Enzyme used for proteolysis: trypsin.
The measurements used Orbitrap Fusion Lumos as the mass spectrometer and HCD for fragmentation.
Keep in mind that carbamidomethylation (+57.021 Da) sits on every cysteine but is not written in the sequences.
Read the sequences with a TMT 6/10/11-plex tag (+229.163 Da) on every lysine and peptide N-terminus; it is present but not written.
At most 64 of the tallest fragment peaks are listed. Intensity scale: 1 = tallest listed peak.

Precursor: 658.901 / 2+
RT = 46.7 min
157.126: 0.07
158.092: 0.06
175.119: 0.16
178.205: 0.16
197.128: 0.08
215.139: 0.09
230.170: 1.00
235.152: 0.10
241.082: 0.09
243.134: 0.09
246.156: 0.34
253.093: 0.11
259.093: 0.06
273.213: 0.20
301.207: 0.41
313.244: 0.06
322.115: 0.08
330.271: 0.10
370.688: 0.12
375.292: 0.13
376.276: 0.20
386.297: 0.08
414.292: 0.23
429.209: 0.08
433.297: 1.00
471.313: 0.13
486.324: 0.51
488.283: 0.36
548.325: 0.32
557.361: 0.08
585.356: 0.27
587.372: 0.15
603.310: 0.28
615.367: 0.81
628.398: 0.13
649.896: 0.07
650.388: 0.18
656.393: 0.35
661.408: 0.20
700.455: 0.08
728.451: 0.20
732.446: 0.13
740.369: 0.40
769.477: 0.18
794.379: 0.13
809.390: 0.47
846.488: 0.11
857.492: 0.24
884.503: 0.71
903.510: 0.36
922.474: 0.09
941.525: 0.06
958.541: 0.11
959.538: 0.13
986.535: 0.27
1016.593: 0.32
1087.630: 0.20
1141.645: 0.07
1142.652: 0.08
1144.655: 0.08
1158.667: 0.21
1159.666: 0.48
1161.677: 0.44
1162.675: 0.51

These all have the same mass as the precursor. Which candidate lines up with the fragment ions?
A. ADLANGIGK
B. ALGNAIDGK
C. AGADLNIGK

Option B, ALGNAIDGK. Compare the matched b and y ions: 6 for A, 16 for B and 6 for C.

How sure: 99%
Annotated peaks:
- 376.276: y1
- 433.297: y2
- 548.325: y3
- 661.408: y4
- 732.446: y5
- 846.488: y6
- 903.510: y7
- 1016.593: y8
- 301.207: b1
- 414.292: b2
- 471.313: b3
- 585.356: b4
- 656.393: b5
- 769.477: b6
- 884.503: b7
- 941.525: b8
- 273.213: a1
- 386.297: a2
- 557.361: a4
- 628.398: a5
- 649.896: precursor-H2O 2+
- 650.388: precursor-NH3 2+
- 230.170: intact tag